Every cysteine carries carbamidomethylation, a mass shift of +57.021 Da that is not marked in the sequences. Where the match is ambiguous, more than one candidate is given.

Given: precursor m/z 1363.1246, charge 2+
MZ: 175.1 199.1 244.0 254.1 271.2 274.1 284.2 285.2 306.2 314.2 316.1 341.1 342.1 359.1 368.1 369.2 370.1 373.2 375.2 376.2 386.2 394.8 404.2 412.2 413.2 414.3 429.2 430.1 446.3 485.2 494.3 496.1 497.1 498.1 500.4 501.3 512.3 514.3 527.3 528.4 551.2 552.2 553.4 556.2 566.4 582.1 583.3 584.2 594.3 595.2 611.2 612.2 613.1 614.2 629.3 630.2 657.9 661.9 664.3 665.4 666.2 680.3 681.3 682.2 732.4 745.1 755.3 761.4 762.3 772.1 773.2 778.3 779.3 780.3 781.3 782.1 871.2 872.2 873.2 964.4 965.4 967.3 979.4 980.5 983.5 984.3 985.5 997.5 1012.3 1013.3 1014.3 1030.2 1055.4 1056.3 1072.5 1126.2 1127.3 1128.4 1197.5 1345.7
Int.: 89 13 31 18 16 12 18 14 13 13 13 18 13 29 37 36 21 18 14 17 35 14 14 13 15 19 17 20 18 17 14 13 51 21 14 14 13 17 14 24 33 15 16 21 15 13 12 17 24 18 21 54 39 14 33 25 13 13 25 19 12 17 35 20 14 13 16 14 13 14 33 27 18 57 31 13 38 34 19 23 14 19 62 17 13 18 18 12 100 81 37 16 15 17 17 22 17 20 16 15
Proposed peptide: QAADQDCVLALEDVANPHNLGGMMR
Reliability: 0.99
Molecular formula: C111H181N35O39S3
Explained intensity: 36%
Bond coverage: 13 of 24
Measured neutral mass: 2724.235 Da
Peak annotations:
175.1	y1
306.2	y2
494.3	y4
551.2	y5
664.3	y6
778.3	y7
1012.3	y9
1197.5	y11
271.2	b3
386.2	b4
514.3	b5
629.3	b6
1072.5	b10
254.1	b3-17
368.1	b4-18
496.1	b5-18
497.1	b5-17
611.2	b6-18
612.2	b6-17
772.1	b7-17
871.2	b8-17
984.3	b9-17
1055.4	b10-17
498.1	b5-17 iso1
552.2	y5 iso1
1013.3	y9 iso1

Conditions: Species: Salmonella phage SPN3US. Recorded for this sample: material: cells; medium: M9CA medium with glucose. Proteins were digested with trypsin. Data were collected on Orbitrap Fusion Lumos. The fragment scans are low resolution (about ±0.5 m/z).